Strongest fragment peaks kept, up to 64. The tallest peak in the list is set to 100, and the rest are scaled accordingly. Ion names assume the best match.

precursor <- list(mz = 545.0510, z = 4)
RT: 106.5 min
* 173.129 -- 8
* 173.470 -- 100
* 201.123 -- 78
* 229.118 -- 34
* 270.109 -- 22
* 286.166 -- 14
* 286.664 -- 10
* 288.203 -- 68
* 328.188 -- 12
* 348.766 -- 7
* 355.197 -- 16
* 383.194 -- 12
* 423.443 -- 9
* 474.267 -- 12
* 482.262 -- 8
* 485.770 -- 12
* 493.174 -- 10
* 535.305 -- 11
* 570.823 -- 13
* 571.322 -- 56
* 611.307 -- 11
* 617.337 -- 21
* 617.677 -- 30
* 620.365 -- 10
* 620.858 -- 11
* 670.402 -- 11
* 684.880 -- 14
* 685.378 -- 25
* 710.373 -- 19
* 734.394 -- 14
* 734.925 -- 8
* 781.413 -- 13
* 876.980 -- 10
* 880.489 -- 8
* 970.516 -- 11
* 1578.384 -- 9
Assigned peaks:
288.203	y2
474.267	y4
571.322	y5
286.166	y5^2
485.770	y9^2
535.305	y10^2
570.823	y11^2
620.365	y12^2
684.880	y13^2
876.980	y17^2
617.337	y18^3
229.118	b2
328.188	b3
482.262	b5
710.373	b7
201.123	a2
270.109	int(PGD)
383.194	int(PGDI)
611.307	int(PGDIVE)
617.677	y18^3 isotope
Ranked matches:
- DIVPGDIVEVAVGDKVPADLR: 50%
- DIVPGDIVEVAVGDKVPADIR: 50%

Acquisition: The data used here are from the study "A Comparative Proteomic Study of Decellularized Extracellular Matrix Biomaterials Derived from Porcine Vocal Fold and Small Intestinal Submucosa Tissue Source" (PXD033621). The biological material was derived from Sus scrofa. Conditions of this sample: material: vocal fold; treatment: decellularized. Digestion enzyme: trypsin. Which instrument? Orbitrap Fusion.